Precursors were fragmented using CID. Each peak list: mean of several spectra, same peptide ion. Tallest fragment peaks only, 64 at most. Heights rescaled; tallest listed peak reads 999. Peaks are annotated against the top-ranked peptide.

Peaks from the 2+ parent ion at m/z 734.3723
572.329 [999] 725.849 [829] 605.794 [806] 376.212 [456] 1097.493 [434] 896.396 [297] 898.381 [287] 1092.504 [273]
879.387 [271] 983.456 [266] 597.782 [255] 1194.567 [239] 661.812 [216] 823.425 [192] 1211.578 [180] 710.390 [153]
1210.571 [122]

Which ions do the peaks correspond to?
376.212,y3 +TQK
572.329,y5 +PV
823.425,y7 +NH
983.456,y8 +C[+57.0215]
1097.493,y9 +N
1210.571,y10 +L
605.794,y10++
896.396,b8
1092.504,b10 +PV
725.849,p-NH3++
1211.578,y10 M+1

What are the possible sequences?
ASVLNC[+57.0215]NHPVTQK
Assignment confidence: 99%